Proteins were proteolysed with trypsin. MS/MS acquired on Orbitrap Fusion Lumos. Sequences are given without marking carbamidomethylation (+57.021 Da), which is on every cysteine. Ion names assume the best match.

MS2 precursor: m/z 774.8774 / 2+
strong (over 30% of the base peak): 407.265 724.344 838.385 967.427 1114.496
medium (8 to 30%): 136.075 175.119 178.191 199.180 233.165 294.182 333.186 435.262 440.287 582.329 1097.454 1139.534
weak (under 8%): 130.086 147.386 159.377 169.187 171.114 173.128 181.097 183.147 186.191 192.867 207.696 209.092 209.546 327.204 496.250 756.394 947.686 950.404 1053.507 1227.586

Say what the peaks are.
  175.119 y1 +R
  333.186 y3 +SA
  496.250 y4 +Y
  724.344 y6 +PM
  838.385 y7 +N
  967.427 y8 +E
  1114.496 y9 +F
  1227.586 y10 +I
  209.092 b2 +[-17.0265]-QP
  435.262 b4 +II
  582.329 b5 +F
  1053.507 b9
  950.404 y8-NH3
  181.097 a2
  294.182 a3
  407.265 a4
  136.075 Y immonium

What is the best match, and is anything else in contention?
[-17.0265]-QPIIFENPMYSAR (99%)